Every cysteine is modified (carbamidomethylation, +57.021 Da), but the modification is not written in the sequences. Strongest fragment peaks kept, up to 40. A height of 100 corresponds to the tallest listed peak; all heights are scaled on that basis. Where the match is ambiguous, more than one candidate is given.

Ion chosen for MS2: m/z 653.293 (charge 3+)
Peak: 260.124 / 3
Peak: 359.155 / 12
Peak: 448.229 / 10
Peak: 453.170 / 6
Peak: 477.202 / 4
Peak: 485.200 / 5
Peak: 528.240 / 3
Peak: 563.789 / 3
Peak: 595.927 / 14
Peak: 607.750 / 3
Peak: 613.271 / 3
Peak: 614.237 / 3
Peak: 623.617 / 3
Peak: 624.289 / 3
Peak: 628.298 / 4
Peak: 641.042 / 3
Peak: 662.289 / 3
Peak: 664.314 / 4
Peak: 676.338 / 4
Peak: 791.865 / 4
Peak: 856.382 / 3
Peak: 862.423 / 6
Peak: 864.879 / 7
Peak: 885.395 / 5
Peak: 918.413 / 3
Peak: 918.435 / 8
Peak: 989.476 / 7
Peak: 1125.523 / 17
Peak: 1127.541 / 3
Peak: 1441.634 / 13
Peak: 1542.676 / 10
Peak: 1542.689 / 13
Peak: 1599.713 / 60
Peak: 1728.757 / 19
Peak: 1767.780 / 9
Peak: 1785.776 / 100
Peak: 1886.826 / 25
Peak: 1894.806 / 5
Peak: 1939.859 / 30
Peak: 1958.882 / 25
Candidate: ATGEGTDAEHAGGQIDWSR (99%)
Modified residues: none; Elemental formula: C80H120N26O32; Monoisotopic mass: 1956.8562 Da; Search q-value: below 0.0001; Source protein: RNA polymerase sigma-54 factor (rpoN, Q03408); Protein's organism: Caulobacter vibrioides; Precursor neutral mass: 1956.857 Da
Peak identities: 359.155: b4 | 448.229: y3 | 453.170: DAEH internal | 485.200: b10 2+ | 595.927: y17 3+ | 614.237: b7-H2O | 628.298: y11 2+ | 676.338: y5 | 864.879: y16 2+ | 918.435: y8 | 989.476: y9 | 1441.634: y13 | 1542.689: y14 | 1599.713: y15 | 1728.757: y16 | 1767.780: y17-H2O | 1785.776: y17 | 1886.826: y18

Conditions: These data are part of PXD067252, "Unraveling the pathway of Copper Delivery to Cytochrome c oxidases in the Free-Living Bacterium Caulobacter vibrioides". The sample was obtained from Caulobacter vibrioides NA1000. Sample conditions: strain: NA1000; material: whole cells. Proteins were subjected to digestion with trypsin. Instrument: timsTOF Pro.